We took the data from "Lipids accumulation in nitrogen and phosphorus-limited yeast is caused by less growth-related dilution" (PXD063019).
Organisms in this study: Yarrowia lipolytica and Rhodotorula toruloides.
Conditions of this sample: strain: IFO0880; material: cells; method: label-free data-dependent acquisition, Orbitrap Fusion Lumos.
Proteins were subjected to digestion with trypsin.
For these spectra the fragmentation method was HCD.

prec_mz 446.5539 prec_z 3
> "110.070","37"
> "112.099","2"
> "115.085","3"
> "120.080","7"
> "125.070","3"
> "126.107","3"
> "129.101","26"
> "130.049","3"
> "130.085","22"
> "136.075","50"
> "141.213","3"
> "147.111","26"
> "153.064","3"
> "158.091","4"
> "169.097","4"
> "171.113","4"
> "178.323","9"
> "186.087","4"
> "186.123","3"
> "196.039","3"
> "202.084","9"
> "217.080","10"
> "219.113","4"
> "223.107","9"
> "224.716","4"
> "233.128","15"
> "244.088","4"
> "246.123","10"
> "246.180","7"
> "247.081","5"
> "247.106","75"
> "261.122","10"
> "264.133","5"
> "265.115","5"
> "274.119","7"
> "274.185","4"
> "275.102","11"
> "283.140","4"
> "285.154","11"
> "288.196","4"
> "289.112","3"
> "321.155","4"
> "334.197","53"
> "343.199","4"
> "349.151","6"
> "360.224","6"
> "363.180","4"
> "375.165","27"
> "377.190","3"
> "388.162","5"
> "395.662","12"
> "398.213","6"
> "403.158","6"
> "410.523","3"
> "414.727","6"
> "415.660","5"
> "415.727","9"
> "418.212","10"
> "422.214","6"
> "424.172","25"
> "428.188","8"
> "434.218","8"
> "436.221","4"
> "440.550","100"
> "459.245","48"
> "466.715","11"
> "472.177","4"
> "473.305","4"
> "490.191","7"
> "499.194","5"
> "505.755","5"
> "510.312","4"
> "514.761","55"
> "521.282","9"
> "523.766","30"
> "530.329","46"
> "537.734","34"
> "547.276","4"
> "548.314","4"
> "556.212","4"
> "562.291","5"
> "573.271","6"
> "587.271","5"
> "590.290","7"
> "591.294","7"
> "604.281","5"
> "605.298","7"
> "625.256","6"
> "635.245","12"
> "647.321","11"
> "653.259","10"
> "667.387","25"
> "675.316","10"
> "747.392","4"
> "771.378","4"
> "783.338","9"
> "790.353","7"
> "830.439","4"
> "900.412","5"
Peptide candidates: {"QYESYHGINVK": "high"}
Mods: none
Elemental formula: C60H88N16O19
Mass error: -1.0 ppm
Backbone bonds with an ion: 10 of 10
Order not fixed by the main ion series: none
Fragment annotation:
  147.111 y1
  246.180 y2
  360.224 y3
  473.305 y4
  530.329 y5
  667.387 y6
  334.197 y6(2+)
  415.727 y7(2+)
  459.245 y8(2+)
  523.766 y9(2+)
  605.298 y10(2+)
  129.101 y1-18
  130.085 y1-17
  343.199 y3-17
  514.761 y9-18(2+)
  274.119 b2-18
  275.102 b2-17
  403.158 b3-18
  490.191 b4-18
  653.259 b5-18
  395.662 b6-18(2+)
  424.172 b7-18(2+)
  537.734 b9-18(2+)
  587.271 b10-18(2+)
  264.133 a2
  440.550 p-18(3+)
  171.113 int(GI)
  217.080 int(ES)
  285.154 int(GIN)
  388.162 int(SYH)
  422.214 int(HGIN)
  110.070 Imm-H
  136.075 Imm-Y